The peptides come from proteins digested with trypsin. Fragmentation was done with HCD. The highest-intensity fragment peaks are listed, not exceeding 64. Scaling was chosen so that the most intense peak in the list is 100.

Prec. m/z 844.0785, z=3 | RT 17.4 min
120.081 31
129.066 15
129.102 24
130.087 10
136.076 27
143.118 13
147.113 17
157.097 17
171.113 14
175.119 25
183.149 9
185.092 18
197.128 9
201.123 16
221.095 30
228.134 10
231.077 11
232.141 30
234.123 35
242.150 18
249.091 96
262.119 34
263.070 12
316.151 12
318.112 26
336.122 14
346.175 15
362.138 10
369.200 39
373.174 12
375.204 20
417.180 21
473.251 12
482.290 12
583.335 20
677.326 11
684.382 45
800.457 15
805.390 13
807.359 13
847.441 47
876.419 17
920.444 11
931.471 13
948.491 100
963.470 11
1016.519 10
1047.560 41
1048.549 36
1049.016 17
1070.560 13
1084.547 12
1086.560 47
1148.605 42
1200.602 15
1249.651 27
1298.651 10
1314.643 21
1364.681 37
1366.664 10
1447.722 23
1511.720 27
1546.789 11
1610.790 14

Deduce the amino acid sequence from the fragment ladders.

The precursor has m/z 844.0785 and charge 3+, which gives a neutral mass of 2529.214 Da.

y-ion ladder, read starting at the C-terminus, from H2O plus a proton (19.018):
y1 175.119: +156.101 = R
y2 232.141: +57.022 = G
y3 369.200: +137.059 = H
y4 482.290: +113.090 = L/I
y5 583.335: +101.045 = T
y6 684.382: +101.047 = T
y7 847.441: +163.059 = Y
y8 948.491: +101.050 = T
y9 1047.560: +99.069 = V
y10 1148.605: +101.045 = T
y11 1249.651: +101.046 = T
y12 1364.681: +115.030 = D
y13 1511.720: +147.039 = M(+15.99)
y14 1610.790: +99.070 = V
Difference between MH+ and the last y ion: 919.43 = residues not identified by this step

In the b series, reading runs from the N-terminus and begins at a proton (1.007):
b2 249.091: +248.084 = a gap that fits M(+15.99) + T (order open)
b3 336.122: +87.031 = S
b? 807.359: +471.237 = residues not identified by this step
b? 920.444: +113.085 = L/I

Together the steps give (248.084 Da)S(471.237 Da)LVM[Oxidation]DTTVTYTTLHGR, with each open stretch written as its mass. Each L may be isoleucine.

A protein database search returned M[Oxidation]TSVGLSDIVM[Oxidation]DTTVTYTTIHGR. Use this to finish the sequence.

M[Oxidation]T accounts for the 248.084 gap (calc. 248.083).
VGLSD accounts for the 471.237 gap (calc. 471.233).
Whole peptide: calculated 2529.209 Da, measured 2529.214.

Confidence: confident
Fragment assignments: 948.49 = y8; 249.09 = b2; 847.44 = y7; 684.38 = y6; 1148.61 = y10; 1047.56 = y9; 369.20 = y3; 1364.68 = y12; 221.10 = a2; 232.14 = y2; 136.08 = imm. Y; 1249.65 = y11; 1511.72 = y13; 318.11 = b3-H2O; 175.12 = y1; 129.10 = internal VG-CO; 1447.72 = y13-CH4SO; 417.18 = b4-H2O; 583.34 = y5; 185.09 = b2-CH4SO; 157.10 = internal VG; 201.12 = internal LS; 1610.79 = y14; 336.12 = b3; 171.11 = internal GL; 807.36 = b8; 931.47 = y8-NH3; 143.12 = internal GL-CO; 316.15 = internal LSD; 263.07 = internal M[Oxidation]D; 373.17 = internal GLSD; 482.29 = y4; 920.44 = b9; 231.08 = b2-H2O; 963.47 = y17++; 1546.79 = y14-CH4SO; 362.14 = internal VM[Oxidation]D